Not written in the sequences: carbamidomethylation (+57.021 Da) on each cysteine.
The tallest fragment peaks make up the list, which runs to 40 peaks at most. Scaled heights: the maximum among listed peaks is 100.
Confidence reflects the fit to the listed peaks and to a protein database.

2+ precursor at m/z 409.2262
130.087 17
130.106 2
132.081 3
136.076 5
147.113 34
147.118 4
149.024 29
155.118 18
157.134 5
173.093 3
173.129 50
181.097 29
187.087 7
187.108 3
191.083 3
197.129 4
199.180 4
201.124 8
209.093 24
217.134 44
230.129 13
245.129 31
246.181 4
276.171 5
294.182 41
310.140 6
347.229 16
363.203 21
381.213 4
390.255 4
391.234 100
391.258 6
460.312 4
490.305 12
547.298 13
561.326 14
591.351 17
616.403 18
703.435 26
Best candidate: EPTVPFK
Assignment confidence: secure
Lower-ranked matches: none found
Mods: none
Formula: C39H60N8O11
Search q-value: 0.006
Taxon: Mus musculus
Neutral mass: 816.438 Da
Peak assignments:
130.087 17 y1-NH3
130.106 2 unassigned
132.081 3 unassigned
136.076 5 unassigned
147.113 34 y1
147.118 4 unassigned
149.024 29 unassigned
155.118 18 unassigned
157.134 5 unassigned
173.093 3 unassigned
173.129 50 unassigned
181.097 29 unassigned
187.087 7 unassigned
187.108 3 unassigned
191.083 3 unassigned
197.129 4 unassigned
199.180 4 unassigned
201.124 8 unassigned
209.093 24 b2-H2O
217.134 44 unassigned
230.129 13 unassigned
245.129 31 unassigned
246.181 4 unassigned
276.171 5 y2-H2O
294.182 41 y2
310.140 6 b3-H2O
347.229 16 unassigned
363.203 21 unassigned
381.213 4 unassigned
390.255 4 unassigned
391.234 100 y3
391.258 6 unassigned
460.312 4 unassigned
490.305 12 y4
547.298 13 unassigned
561.326 14 unassigned
591.351 17 y5
616.403 18 unassigned
703.435 26 unassigned

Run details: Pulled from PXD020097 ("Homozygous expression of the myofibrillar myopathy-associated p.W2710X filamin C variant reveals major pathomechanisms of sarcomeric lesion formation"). Derived from Mus musculus. Conditions of this sample: material: soleus muscle fiber sarcoplasm, laser-microdissected; extract: tryptic digest. Digest: trypsin. Instrument used: Q Exactive.